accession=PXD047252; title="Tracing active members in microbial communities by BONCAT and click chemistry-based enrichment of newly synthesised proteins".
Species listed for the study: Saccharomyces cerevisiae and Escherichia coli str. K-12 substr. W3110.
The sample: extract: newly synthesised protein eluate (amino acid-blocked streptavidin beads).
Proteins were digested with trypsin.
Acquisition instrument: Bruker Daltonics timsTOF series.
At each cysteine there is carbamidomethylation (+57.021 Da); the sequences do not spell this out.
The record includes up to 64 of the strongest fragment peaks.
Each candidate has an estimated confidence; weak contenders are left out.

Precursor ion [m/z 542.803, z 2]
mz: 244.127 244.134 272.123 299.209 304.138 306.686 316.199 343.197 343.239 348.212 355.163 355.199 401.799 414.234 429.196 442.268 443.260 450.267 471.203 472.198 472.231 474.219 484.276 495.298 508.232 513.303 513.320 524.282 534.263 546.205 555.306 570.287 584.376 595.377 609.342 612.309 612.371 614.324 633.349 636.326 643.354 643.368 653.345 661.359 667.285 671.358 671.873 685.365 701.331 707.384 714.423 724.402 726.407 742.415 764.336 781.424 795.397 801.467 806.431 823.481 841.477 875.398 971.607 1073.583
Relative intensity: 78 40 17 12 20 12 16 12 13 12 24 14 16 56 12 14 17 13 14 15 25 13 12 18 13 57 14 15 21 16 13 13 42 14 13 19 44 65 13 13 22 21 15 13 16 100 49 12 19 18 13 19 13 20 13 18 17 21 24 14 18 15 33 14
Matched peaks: 244.13 y(2) +PQ, 299.21 b(3) +GIK, 414.23 b(4) +D, 513.30 b(5) +V, 612.37 b(6) +V, 306.69 b(6)++, 841.48 b(8) +TQ, 355.16 y(3)-NH3, 348.21 b(7)-H2O++, 584.38 a(6), 343.20 internal-KDV, 442.27 internal-KDVV
Candidate sequences:
  GIKDVVTQPQ, 98%
Theoretical neutral mass: 1083.5924 Da | Bond coverage: 5 of 9 | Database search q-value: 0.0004 | Protein match: Outer membrane protein A (ompA, P0A911) | Residues: 336-345 | Species: Escherichia coli | Precursor neutral mass: 1083.591 Da | Order taken from the database: G1-K3, T7-Q8, P9-Q10